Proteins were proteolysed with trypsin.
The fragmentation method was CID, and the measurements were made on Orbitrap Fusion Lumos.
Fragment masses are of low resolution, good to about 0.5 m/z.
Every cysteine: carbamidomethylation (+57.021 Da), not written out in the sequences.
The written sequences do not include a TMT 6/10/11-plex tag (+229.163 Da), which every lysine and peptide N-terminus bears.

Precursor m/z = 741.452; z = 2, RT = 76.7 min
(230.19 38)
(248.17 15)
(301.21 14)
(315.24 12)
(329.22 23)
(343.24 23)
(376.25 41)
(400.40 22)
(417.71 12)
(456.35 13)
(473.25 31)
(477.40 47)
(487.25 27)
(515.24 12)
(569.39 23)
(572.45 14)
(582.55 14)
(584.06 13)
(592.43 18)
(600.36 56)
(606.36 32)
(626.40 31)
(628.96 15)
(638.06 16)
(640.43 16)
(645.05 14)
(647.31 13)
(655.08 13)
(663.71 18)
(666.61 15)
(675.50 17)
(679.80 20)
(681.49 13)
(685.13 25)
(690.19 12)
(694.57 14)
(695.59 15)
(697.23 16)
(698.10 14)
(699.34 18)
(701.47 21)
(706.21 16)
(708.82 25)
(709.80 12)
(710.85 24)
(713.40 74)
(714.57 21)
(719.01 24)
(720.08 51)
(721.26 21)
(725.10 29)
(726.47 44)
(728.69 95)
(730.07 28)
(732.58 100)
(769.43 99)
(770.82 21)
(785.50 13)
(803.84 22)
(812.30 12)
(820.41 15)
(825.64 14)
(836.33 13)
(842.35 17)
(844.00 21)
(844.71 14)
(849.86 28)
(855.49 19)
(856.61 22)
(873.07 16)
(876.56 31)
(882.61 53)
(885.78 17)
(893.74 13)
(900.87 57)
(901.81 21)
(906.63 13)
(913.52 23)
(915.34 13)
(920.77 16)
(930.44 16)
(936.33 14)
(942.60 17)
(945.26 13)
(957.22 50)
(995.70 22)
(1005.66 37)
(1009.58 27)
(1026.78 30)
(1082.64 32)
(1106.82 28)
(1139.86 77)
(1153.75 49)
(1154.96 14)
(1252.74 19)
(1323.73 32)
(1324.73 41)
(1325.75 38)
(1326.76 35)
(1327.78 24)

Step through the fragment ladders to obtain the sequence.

Converting the precursor at m/z 741.452 (2+) to neutral mass gives 1480.889 Da.

Beginning at water plus a proton (19.018), read the y ions from the C-terminus:
y1 376.25: +357.23 = K(+229.16)
y2 477.40: +101.15 = T
y3 606.36: +128.96 = E
y4 769.43: +163.07 = Y
y5 882.61: +113.18 = L/I
y6 995.70: +113.09 = L/I
y7 1082.64: +86.94 = S
y8 1153.75: +71.11 = A
Interval from the last y ion to the full peptide (MH+): 328.15 = V with the terminal +229.16

b series, N-terminal residue first, counted from a proton (1.007):
b1 329.22: +328.21 = V with the terminal +229.16
b2 400.40: +71.18 = A
b3 487.25: +86.85 = S
b4 600.36: +113.11 = L/I
b5 713.40: +113.04 = L/I
b6 876.56: +163.16 = Y
b7 1005.66: +129.10 = E
Remainder from the last b ion to MH+ minus water: 458.23 = a gap (could be K(+229.16) + T, in either order)

The peptide in the match is VASLIYETK, at 1480.891 Da by calculation. Caveat: nothing in these steps tells L from I.

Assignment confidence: almost certain
Explained peaks: a1+ (301.21) | b1+ (329.22) | y1+ (376.25) | b2+ (400.40) | y2+ (477.40) | b3+ (487.25) | b4+ (600.36) | y3+ (606.36) | b5+ (713.40) | b5+ iso1 (714.57) | p-H2O++ (732.58) | y4+ (769.43) | b6+ (876.56) | y5+ (882.61) | y6+ (995.70) | b7+ (1005.66) | y7+ (1082.64) | y8+ (1153.75)